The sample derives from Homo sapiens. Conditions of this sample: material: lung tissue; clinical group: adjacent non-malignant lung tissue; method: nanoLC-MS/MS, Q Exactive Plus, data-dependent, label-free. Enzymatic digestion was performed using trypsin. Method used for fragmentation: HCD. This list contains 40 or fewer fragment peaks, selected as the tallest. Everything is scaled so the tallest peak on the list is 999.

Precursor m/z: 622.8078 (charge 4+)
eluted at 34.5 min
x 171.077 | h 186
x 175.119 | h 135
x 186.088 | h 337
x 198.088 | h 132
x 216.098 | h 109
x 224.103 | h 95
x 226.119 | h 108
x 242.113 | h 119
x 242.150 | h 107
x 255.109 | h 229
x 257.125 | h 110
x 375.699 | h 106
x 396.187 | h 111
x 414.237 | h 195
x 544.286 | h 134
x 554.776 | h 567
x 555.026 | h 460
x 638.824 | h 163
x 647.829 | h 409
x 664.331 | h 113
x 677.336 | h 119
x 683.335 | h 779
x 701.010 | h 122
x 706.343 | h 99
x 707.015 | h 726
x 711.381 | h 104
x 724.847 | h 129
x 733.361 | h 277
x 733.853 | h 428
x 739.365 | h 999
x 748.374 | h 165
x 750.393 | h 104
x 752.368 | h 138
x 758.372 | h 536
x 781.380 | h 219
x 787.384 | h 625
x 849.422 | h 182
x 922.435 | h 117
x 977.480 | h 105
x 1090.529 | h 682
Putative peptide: GASGPAGVRGPN(+0.98)GDAGRPGEPGLMGPR - very likely
Elemental formula: C102H166N36O35S
Calculated monoisotopic mass: 2487.2037 Da
Precursor mass error: -0.6 ppm
Share of listed intensity explained: 55%
Cleavages seen: 9 of 26
Protein: Collagen alpha-2(I) chain (COL1A2, P08123)
Location: 424-450
Order taken from the database: G1-A2, V8-N12, G13-D14, A15-P26
Peak labels: 175.12 is y1, 198.09 is b3-H2O, 216.10 is b3, 224.10 is internal-SGP-H2O, 226.12 is internal-GPA, 242.11 is internal-SGP, 255.11 is b4-H2O, 638.82 is y13-H2O^2+, 647.83 is y13^2+, 664.33 is y20^3+, 683.34 is y21^3+, 707.02 is y22^3+, 724.85 is y15-H2O^2+, 733.85 is y15^2+, 739.37 is y23^3+, 758.37 is y24^3+, 787.38 is y25^3+